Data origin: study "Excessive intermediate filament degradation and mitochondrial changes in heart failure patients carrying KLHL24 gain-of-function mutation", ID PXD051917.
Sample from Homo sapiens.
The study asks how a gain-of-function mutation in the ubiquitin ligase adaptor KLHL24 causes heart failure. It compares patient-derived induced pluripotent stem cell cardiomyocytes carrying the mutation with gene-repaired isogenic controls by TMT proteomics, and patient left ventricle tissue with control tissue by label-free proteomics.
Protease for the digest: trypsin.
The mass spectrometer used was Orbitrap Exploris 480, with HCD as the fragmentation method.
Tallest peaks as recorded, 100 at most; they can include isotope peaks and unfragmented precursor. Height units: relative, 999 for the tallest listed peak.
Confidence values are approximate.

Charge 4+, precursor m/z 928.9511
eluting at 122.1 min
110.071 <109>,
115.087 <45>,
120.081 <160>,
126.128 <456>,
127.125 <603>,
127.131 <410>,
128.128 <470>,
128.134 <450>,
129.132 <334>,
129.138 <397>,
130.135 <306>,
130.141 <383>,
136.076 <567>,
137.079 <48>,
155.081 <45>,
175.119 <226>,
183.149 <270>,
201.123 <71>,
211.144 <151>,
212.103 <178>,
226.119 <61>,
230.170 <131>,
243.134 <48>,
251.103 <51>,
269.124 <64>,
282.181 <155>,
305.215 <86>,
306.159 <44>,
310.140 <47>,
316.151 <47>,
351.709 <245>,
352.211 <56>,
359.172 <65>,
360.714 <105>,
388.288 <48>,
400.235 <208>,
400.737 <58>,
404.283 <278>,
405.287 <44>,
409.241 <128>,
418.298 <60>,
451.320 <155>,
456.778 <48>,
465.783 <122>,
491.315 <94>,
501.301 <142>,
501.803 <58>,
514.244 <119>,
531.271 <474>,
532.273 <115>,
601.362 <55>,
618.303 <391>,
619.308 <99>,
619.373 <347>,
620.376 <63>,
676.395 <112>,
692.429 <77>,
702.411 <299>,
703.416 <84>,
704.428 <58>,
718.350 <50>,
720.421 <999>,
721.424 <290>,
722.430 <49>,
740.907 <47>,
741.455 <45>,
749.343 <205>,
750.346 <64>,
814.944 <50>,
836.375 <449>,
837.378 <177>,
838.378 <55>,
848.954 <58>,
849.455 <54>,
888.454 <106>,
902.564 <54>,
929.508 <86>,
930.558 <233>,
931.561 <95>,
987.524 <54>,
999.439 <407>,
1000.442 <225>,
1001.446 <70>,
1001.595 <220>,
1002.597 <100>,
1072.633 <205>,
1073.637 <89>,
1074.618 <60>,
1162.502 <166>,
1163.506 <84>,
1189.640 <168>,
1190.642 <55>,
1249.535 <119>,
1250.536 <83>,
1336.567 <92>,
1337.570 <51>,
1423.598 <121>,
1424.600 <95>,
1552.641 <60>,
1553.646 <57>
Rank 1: (tmtpro)-VSQTPIAAGTGPNFSLSDLESSSYYSMSPGAMR, probability 99%
Molecular formula: C154[13C]7H251N39[15N]2O55S2 | Calculated mass: 3711.7721 Da | Error: +0.9 ppm | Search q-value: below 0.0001 | From protein: Nuclear factor 1 A-type (NFIA, Q12857) | Position in protein: 231-263 | Observed mass: 3711.775 Da | Order taken from the database: P5-I6, G9-L19, P29-A31
Peak assignments: 120.081 imm. F | 126.128 tag reporter | 127.125 tag reporter | 127.131 tag reporter | 128.128 tag reporter | 128.134 tag reporter | 129.132 tag reporter | 129.138 tag reporter | 130.135 tag reporter | 130.141 tag reporter | 136.076 imm. Y | 137.079 imm. Y 13C | 155.081 GP internal | 175.119 y1 | 183.149 PI-28 internal | 201.123 SL internal | 211.144 PI internal | 212.103 PN internal | 226.119 PGA internal | 243.134 LE internal | 251.103 SY internal | 269.124 GPN internal | 282.181 PIA internal | 305.215 whole tag | 306.159 y2 | 316.151 LSD internal | 359.172 PNF internal | 404.283 b1 | 405.287 b1 13C | 491.315 b2 | 514.244 y5-17 | 531.271 y5 | 532.273 y5 13C | 601.362 b3-18 | 618.303 y6 | 619.308 y6 13C | 619.373 b3 | 620.376 b3 13C | 692.429 a4 | 702.411 b4-18 | 703.416 b4-18 13C | 720.421 b4 | 721.424 b4 13C | 722.430 b4 13C2 | 749.343 y7 | 750.346 y7 13C | 836.375 y8 | 837.378 y8 13C | 838.378 y8 13C2 | 902.564 a6 | 930.558 b6 | 931.561 b6 13C | 999.439 y9 | 1000.442 y9 13C | 1001.446 y9 13C2 | 1001.595 b7 | 1002.597 b7 13C | 1072.633 b8 | 1073.637 b8 13C | 1162.502 y10 | 1163.506 y10 13C | 1249.535 y11 | 1250.536 y11 13C | 1336.567 y12 | 1337.570 y12 13C | 1423.598 y13 | 1424.600 y13 13C | 1552.641 y14 | 1553.646 y14 13C